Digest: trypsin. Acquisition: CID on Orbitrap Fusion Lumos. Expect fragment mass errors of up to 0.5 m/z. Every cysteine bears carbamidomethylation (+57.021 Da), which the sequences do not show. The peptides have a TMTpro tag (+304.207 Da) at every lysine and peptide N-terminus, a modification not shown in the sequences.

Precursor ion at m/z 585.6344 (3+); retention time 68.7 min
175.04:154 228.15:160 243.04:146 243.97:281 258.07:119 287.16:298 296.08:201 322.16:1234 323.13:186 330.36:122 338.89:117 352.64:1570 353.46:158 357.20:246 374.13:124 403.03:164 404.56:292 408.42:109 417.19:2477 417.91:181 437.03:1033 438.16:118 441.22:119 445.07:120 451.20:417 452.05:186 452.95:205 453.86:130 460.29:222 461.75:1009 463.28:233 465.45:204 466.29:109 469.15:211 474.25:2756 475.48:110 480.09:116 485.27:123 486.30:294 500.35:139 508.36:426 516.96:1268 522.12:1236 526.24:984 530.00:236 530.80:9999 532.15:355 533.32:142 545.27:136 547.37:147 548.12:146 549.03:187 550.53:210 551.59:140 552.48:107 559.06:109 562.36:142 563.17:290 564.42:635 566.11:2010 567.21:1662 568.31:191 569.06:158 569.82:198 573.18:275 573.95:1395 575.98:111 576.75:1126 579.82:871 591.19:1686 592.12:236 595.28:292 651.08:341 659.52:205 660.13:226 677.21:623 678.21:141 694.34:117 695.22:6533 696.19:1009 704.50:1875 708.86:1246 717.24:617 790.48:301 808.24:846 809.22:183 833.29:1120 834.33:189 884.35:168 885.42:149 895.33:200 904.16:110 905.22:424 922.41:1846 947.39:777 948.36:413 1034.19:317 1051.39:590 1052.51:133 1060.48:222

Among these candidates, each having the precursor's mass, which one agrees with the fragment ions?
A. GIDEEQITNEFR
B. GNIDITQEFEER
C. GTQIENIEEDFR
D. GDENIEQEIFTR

(C)
How many b and y ions does each candidate match? 5 for A, 6 for B, 17 for C and 4 for D.

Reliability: very strong, 99%
Fragment annotation:
  322.16 y2
  437.03 y3
  566.11 y4
  695.22 y5
  808.24 y6
  404.56 y6++
  922.41 y7
  461.75 y7++
  1051.39 y8
  526.24 y8++
  463.28 b2
  591.19 b3
  352.64 b4++
  833.29 b5
  417.19 b5++
  947.39 b6
  474.25 b6++
  1060.48 b7
  530.80 b7++
  595.28 b8++
  717.24 b10++
  677.21 y5-H2O
  573.18 b3-H2O
  563.17 a3
  579.82 prec-H2O+++
  438.16 y3 iso1
  592.12 b3 iso1
  678.21 y5-H2O iso1
  696.19 y5 iso1
  809.22 y6 iso1
  834.33 b5 iso1
  948.36 b6 iso1
  1052.51 y8 iso1